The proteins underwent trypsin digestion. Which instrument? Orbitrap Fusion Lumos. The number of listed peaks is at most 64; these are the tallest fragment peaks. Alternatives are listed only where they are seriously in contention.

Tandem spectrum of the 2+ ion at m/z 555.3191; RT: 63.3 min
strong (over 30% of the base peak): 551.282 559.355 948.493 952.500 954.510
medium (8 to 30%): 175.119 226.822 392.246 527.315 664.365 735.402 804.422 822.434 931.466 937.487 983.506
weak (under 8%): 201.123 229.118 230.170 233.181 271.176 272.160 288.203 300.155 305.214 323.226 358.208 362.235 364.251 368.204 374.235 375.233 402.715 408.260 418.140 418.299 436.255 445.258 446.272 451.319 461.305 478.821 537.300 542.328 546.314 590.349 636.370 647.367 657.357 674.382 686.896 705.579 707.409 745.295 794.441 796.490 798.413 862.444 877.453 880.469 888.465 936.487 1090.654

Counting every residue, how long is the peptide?
Residue count: 7.

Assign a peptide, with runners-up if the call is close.
[TMTpro]-MDLASLR, 0.99

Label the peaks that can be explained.
175.119 y1, 271.176 y2-NH3, 272.160 internal LAS, 288.203 y2, 300.155 internal DLA, 305.214 tag ion, 358.208 y3-NH3, 375.233 y3, 408.260 a1, 436.255 b1, 446.272 y4, 542.328 y5-NH3, 546.314 p-H2O 2+, 551.282 b2, 559.355 y5, 636.370 a3, 657.357 y6-NH3, 664.365 b3, 674.382 y6, 707.409 a4, 735.402 b4, 794.441 a5, 804.422 b5-H2O, 822.434 b5